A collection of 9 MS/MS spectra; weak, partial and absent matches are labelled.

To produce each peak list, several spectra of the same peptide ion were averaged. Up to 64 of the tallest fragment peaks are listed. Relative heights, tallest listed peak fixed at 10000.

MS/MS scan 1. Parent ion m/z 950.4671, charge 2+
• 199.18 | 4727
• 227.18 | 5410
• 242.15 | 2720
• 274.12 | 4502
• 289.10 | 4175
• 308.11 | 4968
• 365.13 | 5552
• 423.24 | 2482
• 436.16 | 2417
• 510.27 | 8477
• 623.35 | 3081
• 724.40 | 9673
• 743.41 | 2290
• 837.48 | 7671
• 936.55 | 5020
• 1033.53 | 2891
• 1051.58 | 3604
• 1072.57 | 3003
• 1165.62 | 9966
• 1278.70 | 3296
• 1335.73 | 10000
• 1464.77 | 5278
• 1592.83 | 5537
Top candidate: FC[Carbamidomethyl]GAEGLNN[Deamidated]VITLSTFR, probability 0.98
Intensity explained: 78%
Organism: Escherichia coli
Identified fragments: {"289.10": "int(C[Carbamidomethyl]GA)", "308.11": "b2+", "365.13": "b3+", "423.24": "y3+", "436.16": "b4+", "510.27": "y4+", "623.35": "y5+", "724.40": "y6+", "837.48": "y7+", "936.55": "y8+", "1051.58": "y9+", "1165.62": "y10+", "1278.70": "y11+", "1335.73": "y12+", "1464.77": "y13+", "1592.83": "y15+"}

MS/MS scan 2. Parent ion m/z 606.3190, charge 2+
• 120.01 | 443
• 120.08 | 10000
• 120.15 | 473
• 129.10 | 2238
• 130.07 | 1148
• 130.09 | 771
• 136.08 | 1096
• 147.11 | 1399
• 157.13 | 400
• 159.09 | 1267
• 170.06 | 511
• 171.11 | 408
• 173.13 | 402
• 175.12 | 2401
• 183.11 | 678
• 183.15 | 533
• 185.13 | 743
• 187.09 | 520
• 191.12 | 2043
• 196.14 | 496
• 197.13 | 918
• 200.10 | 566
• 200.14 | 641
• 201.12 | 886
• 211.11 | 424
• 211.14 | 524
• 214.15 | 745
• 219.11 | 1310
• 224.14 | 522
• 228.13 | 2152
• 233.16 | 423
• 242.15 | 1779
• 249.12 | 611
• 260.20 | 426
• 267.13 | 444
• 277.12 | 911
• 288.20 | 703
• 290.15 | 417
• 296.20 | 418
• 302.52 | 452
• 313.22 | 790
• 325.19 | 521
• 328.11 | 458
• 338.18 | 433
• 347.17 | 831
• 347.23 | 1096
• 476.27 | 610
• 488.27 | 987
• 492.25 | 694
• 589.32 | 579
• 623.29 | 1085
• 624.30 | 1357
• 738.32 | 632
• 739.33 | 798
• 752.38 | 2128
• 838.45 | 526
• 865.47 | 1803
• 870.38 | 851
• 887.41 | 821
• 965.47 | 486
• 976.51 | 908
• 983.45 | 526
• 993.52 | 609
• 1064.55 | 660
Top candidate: FAQLFEESLK, probability 0.99
Intensity explained: 55%
Organism: Escherichia coli
Identified fragments: {"120.08": "F immonium", "129.10": "y1-H2O+", "130.09": "y1-NH3+", "147.11": "y1+", "173.13": "int(SL-CO)", "183.11": "int(SL-H2O)", "191.12": "a2+", "200.10": "int(AQ)", "201.12": "int(SL)", "214.15": "int(QL-CO)", "219.11": "b2+", "242.15": "int(QL)", "249.12": "int(FE-CO)", "260.20": "y2+", "277.12": "int(FE)", "347.17": "b3+", "347.23": "y3+", "476.27": "y4+", "488.27": "y8-H2O++", "589.32": "b5-H2O+", "752.38": "y6+", "865.47": "y7+", "976.51": "y8-NH3+", "993.52": "y8+", "1064.55": "y9+"}

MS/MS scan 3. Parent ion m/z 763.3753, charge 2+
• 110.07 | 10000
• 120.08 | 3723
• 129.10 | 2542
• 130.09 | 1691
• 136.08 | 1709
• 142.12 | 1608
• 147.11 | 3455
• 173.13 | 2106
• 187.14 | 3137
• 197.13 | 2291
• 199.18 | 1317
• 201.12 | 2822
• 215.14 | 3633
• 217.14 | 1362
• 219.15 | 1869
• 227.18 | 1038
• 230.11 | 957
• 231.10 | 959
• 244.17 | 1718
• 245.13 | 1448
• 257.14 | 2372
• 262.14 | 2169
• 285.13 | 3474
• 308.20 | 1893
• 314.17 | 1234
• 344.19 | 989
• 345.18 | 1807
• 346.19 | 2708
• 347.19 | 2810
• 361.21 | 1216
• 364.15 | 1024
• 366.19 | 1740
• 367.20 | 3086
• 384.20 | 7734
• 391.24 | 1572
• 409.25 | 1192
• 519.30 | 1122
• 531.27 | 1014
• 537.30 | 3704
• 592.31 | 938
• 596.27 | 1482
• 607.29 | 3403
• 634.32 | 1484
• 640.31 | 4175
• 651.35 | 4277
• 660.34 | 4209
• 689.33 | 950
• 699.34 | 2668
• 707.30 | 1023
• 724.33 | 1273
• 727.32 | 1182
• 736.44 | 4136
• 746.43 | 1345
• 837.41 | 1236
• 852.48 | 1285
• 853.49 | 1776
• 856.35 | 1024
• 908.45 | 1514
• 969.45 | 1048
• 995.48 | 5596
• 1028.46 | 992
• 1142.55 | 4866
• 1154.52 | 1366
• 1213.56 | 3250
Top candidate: FVHFSAIQNDGYK, probability 0.99
Intensity explained: 44%
Organism: Escherichia coli
Identified fragments: {"110.07": "H immonium", "120.08": "F immonium", "129.10": "y1-H2O+", "130.09": "y1-NH3+", "136.08": "Y immonium", "147.11": "y1+", "219.15": "a2+", "257.14": "int(HF-CO)", "285.13": "int(HF)", "366.19": "b3-H2O+", "367.20": "y3+", "384.20": "b3+", "531.27": "b4+", "596.27": "y5+", "640.31": "y11++", "707.30": "y6-NH3+", "724.33": "y6+", "837.41": "y7+", "908.45": "y8+", "995.48": "y9+", "1142.55": "y10+"}

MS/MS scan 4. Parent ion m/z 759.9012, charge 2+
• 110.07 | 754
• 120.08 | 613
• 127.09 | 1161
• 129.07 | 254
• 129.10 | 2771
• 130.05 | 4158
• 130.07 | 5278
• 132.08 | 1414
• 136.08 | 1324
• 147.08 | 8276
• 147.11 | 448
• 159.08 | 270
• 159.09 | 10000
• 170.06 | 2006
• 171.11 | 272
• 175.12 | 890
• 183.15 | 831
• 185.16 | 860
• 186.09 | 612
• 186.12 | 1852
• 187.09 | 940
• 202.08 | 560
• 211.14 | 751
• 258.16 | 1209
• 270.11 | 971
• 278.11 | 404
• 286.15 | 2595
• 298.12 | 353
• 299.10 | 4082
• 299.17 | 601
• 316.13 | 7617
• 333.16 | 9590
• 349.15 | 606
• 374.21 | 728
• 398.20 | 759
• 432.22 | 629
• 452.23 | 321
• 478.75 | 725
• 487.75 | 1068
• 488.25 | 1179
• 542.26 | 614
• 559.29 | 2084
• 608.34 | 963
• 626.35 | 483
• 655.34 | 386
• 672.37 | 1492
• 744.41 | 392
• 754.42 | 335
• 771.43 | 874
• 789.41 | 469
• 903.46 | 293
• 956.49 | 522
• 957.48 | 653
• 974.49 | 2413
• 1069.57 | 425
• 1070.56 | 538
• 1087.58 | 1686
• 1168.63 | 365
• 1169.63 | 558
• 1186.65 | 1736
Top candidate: ETGKPIYNAIVWQ, probability 0.99
Intensity explained: 74%
Organism: Escherichia coli
Identified fragments: {"129.07": "y1-H2O+", "130.05": "y1-NH3+", "136.08": "Y immonium", "147.08": "y1+", "159.08": "int(TG)", "159.09": "W immonium", "183.15": "int(PI-CO)", "186.09": "int(NA)", "186.12": "int(GK)", "211.14": "int(PI)", "258.16": "int(VW-CO)", "270.11": "b3-H2O+", "278.11": "int(YN)", "286.15": "int(VW)", "299.17": "int(NAI)", "316.13": "y2-NH3+", "333.16": "y2+", "349.15": "int(YNA)", "374.21": "int(PIY)", "398.20": "b4-H2O+", "432.22": "y3+", "452.23": "b8++", "478.75": "b9-H2O++", "487.75": "b9++", "488.25": "int(PIYN)", "559.29": "int(PIYNA)", "608.34": "b6-H2O+", "626.35": "b6+", "672.37": "int(PIYNAI)", "789.41": "b7+", "903.46": "b8+", "956.49": "b9-H2O+", "974.49": "b9+", "1069.57": "b10-H2O+", "1070.56": "b10-NH3+", "1087.58": "b10+", "1168.63": "b11-H2O+", "1169.63": "b11-NH3+", "1186.65": "b11+"}

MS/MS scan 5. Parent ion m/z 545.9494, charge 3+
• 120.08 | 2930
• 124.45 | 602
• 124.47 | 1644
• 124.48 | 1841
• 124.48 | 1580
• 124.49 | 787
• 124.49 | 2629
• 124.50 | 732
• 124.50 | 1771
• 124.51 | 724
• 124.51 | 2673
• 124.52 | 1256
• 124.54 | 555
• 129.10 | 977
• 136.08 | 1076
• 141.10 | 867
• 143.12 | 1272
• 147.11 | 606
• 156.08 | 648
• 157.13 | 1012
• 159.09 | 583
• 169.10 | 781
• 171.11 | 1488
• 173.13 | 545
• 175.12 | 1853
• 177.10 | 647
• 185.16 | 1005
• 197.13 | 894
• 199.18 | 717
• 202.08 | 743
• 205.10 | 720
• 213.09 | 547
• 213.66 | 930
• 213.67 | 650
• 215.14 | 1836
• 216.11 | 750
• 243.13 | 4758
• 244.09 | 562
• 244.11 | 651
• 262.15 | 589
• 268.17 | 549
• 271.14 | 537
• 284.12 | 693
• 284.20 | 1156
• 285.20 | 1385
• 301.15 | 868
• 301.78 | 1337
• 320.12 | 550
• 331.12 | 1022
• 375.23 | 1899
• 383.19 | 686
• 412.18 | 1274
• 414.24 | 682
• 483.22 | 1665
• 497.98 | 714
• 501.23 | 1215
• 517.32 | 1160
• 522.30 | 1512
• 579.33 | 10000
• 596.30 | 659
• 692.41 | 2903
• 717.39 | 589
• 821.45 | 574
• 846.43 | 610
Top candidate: ETAQAISNELGFTVR, probability 0.99
Intensity explained: 37%
Organism: Escherichia coli
Identified fragments: {"120.08": "F immonium", "175.12": "y1+", "213.09": "b2-H2O+", "271.14": "int(AQA)", "284.12": "b3-H2O+", "301.15": "int(TAQ)", "331.12": "int(SNE)", "375.23": "y3+", "412.18": "b4-H2O+", "483.22": "b5-H2O+", "501.23": "b5+", "522.30": "y4+", "579.33": "y5+", "596.30": "b6-H2O+", "692.41": "y6+", "821.45": "y7+"}

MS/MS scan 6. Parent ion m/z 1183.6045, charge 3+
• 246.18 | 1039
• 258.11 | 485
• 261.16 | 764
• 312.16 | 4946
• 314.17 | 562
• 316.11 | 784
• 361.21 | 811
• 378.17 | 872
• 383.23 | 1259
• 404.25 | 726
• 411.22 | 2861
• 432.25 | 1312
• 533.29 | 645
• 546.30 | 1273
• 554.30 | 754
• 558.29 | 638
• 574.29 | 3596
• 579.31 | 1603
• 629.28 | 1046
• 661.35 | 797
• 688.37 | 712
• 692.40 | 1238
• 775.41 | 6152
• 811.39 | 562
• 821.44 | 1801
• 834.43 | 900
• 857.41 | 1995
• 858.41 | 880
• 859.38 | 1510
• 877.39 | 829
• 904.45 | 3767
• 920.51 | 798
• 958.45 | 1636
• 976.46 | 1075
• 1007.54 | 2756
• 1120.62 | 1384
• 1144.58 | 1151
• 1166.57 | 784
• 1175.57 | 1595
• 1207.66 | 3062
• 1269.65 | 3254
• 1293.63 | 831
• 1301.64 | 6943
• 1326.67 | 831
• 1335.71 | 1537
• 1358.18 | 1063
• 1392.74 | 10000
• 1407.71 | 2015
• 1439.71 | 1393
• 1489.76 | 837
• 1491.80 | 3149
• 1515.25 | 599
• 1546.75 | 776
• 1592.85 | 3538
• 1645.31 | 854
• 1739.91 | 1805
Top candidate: FIPVDVYIPGC[Carbamidomethyl]PPRPEAYMQALM[Oxidation]LLQESIGK, probability 0.50; or FIPVDVYIPGC[Carbamidomethyl]PPRPEAYM[Oxidation]QALMLLQESIGK, probability 0.40
Organism: Escherichia coli
Identified fragments under the best match: {"261.16": "b2+", "404.25": "y4+", "533.29": "y5+", "554.30": "b5-H2O+", "661.35": "y6+", "834.43": "b7+", "1144.58": "y20++", "1269.65": "y23-CH4SO++", "1301.64": "y23++", "1358.18": "y24++", "1407.71": "y25-CH4SO++", "1439.71": "y25++", "1546.75": "y27++"}

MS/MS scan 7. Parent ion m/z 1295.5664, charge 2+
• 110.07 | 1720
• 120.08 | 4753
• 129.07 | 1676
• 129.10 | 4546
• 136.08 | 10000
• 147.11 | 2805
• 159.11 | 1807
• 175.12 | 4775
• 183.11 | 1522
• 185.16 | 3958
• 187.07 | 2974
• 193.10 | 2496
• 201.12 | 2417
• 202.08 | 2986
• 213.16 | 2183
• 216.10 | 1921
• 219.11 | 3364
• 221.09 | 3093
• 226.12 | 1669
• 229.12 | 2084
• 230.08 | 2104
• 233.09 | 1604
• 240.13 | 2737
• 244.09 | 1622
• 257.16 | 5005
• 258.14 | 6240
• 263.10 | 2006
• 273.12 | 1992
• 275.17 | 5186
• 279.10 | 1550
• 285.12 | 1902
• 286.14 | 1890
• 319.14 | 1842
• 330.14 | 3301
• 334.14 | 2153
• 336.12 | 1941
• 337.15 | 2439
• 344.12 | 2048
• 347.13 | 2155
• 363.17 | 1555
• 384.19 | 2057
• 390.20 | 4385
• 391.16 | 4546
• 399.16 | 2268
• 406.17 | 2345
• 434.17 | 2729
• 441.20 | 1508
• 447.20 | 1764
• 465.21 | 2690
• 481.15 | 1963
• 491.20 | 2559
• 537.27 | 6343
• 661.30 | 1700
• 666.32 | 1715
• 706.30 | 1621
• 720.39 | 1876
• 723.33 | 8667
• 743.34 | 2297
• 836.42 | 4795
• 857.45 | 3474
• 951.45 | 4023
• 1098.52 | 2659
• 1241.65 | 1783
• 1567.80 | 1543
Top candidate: GASGGYSVGYDSYDLFDLGEFDQK, probability 0.99
Intensity explained: 53%
Organism: Escherichia coli
Identified fragments: {"120.08": "F immonium", "129.07": "b2+", "129.10": "y1-H2O+", "136.08": "Y immonium", "147.11": "y1+", "202.08": "int(SGG)", "216.10": "b3+", "257.16": "y2-H2O+", "258.14": "y2-NH3+", "273.12": "b4+", "275.17": "y2+", "286.14": "int(DLG)", "330.14": "b5+", "334.14": "int(GEF)", "336.12": "int(GYD)", "390.20": "y3+", "391.16": "int(FDQ)", "481.15": "int(DSYD)", "537.27": "y4+", "661.30": "b8-H2O+", "666.32": "y5+", "706.30": "y6-NH3+", "723.33": "y6+", "836.42": "y7+", "951.45": "y8+", "1098.52": "y9+"}

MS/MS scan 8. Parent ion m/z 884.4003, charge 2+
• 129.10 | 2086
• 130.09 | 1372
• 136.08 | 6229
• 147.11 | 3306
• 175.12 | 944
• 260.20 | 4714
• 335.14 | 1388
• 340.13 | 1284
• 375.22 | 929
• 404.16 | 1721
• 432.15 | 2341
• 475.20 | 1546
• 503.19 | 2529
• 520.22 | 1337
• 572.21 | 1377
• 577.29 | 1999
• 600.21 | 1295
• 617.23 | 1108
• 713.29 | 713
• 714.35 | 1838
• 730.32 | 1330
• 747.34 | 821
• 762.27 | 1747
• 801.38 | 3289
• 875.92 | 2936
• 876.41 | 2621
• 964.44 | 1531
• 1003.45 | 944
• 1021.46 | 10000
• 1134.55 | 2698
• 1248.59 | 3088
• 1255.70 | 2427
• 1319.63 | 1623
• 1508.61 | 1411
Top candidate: GGYGNANIGYSHSDDIK, probability 0.99
Intensity explained: 79%
Organism: Escherichia coli
Identified fragments: {"129.10": "y1-H2O+", "130.09": "y1-NH3+", "136.08": "Y immonium", "147.11": "y1+", "260.20": "y2+", "335.14": "b4+", "340.13": "int(HSD)", "375.22": "y3+", "432.15": "b5-NH3+", "475.20": "int(YSHS)", "503.19": "b6-NH3+", "520.22": "b6+", "577.29": "y5+", "617.23": "b7-NH3+", "714.35": "y6+", "730.32": "b8-NH3+", "747.34": "b8+", "801.38": "y7+", "964.44": "y8+", "1003.45": "y9-H2O+", "1021.46": "y9+", "1134.55": "y10+", "1248.59": "y11+", "1319.63": "y12+", "1508.61": "b15+"}

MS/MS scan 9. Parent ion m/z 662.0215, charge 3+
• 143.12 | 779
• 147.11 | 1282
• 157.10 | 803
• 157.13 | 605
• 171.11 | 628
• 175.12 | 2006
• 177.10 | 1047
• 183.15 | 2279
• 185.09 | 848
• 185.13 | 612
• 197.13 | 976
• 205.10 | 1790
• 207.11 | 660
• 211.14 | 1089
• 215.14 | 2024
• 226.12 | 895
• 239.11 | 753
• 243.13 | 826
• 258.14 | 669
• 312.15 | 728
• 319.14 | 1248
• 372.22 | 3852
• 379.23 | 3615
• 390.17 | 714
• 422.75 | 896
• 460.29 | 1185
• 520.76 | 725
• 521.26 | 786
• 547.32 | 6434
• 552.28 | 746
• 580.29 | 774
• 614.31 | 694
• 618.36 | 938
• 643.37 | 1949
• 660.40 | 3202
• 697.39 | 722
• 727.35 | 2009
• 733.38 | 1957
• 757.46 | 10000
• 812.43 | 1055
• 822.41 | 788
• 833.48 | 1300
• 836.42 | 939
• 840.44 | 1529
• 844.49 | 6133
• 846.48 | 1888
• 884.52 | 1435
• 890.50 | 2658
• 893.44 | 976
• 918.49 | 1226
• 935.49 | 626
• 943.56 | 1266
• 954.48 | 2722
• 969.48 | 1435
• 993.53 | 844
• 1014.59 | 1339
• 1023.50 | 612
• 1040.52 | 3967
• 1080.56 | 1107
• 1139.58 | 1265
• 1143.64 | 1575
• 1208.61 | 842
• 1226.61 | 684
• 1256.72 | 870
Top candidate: FGN[Deamidated]AVTHLEAVSPLSTLAR, probability 0.99
Intensity explained: 55%
Organism: Escherichia coli
Identified fragments: {"143.12": "int(AV-CO)", "157.10": "int(SP-CO)", "157.13": "int(LA-CO)", "171.11": "int(AV)", "175.12": "y1+", "177.10": "a2+", "183.15": "int(PL-CO)", "185.09": "int(SP)", "185.13": "int(LA)", "197.13": "int(TL-H2O)", "205.10": "b2+", "211.14": "int(PL)", "215.14": "int(TL)", "239.11": "int(TH)", "243.13": "int(LE)", "258.14": "int(AVS)", "379.23": "y7++", "422.75": "y8++", "460.29": "y4+", "547.32": "y5+", "643.37": "y6-NH3+", "660.40": "y6+", "697.39": "y13++", "757.46": "y7+", "844.49": "y8+", "943.56": "y9+", "1014.59": "y10+", "1143.64": "y11+", "1256.72": "y12+"}

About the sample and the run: The sample was obtained from Escherichia coli. Fragmentation type: HCD.